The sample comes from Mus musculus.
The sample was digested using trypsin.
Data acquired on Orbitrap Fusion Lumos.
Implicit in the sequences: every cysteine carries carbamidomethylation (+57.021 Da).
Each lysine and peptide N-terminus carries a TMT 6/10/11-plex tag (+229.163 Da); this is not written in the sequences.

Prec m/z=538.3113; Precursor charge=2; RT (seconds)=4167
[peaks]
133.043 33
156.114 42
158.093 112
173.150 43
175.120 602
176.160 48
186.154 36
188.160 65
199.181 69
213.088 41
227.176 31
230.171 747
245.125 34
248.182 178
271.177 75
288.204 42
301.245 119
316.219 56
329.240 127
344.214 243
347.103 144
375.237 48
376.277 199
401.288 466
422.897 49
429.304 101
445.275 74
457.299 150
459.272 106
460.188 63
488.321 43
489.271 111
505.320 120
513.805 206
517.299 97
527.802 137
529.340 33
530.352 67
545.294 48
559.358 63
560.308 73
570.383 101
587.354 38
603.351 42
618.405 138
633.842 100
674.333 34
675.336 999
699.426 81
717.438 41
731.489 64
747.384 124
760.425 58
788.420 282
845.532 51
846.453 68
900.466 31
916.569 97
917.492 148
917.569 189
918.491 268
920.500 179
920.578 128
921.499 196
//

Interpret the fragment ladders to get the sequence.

Since the precursor at m/z 538.3113 has charge 2+, its neutral mass is 1074.608 Da.

y ladder as read from the C-terminus, with water plus a proton (19.018) as the base:
y1 175.120: +156.102 = R
y2 288.204: +113.084 = L/I
y3 401.288: +113.084 = L/I
y? 587.354: +186.066 = possibly W, or A + D, or E + G
y? 747.384: +160.030 = C(+57.02)
From the end of the y ladder to the whole peptide (MH+): 328.23 = V with the terminal +229.16

From a start of one proton (1.007), the b ions read from the N-terminal end:
b1 329.240: +328.233 = V with the terminal +229.16
b2 489.271: +160.031 = C(+57.02)
b3 560.308: +71.037 = A
b4 675.336: +115.028 = D
b5 788.420: +113.084 = L/I
Step from the final b ion to the whole peptide (MH+ - H2O): 269.18 = possibly L/I + R

Matched to VCADLIR, 1074.606 Da calc. Telling L from I takes more than these masses.

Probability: 0.99
Fragment ions: C(cam) immonium at 133.043 | y1-NH3 at 158.093 | y1 at 175.120 | cleaved tag at 230.171 | y2-NH3 at 271.177 | y2 at 288.204 | a1 at 301.245 | b1 at 329.240 | internal-CAD at 347.103 | y3 at 401.288 | internal-CADL at 460.188 | b2 at 489.271 | b3 at 560.308 | y5 at 587.354 | b4 at 675.336 | y6 at 747.384 | a5 at 760.425 | b5 at 788.420